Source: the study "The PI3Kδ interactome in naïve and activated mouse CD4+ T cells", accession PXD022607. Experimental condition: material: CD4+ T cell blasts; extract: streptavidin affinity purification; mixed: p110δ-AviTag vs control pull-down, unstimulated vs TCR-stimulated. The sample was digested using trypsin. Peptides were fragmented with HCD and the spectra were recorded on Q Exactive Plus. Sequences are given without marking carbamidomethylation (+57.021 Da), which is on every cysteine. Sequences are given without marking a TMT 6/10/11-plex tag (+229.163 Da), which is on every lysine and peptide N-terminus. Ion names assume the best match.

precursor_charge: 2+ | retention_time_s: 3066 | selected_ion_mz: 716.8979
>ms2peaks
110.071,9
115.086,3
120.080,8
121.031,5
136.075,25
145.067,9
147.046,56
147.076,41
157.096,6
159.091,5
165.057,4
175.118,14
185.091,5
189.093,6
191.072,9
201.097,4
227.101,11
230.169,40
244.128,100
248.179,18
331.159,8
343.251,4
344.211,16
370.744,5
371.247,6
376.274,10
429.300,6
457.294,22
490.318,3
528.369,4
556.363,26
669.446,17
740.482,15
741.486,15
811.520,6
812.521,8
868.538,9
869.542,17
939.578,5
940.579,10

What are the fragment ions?
147.08 y1+ +Q, 244.13 y2+ +P, 331.16 y3+ +S, 344.21 b1+ +N, 457.29 b2+ +L, 556.36 b3+ +V, 669.45 b4+ +L, 740.48 b5+ +A, 811.52 b6+ +A, 868.54 b7+ +G, 939.58 b8+ +A, 227.10 y2-NH3+, 429.30 a2+, 528.37 a3+, 157.10 internal-SP-CO, 185.09 internal-SP, 136.08 imm Y, 230.17 intact tag

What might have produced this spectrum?
NLVLAAGAYSPQ
Assignment confidence: 99%

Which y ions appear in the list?
y1, y2 and y3.

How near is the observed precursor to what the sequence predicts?
Calculated m/z: 716.9035; error: -7.8 ppm.

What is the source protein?
Transcription initiation factor TFIID subunit 5 (Taf5, Q8C092), residues 790 to 801.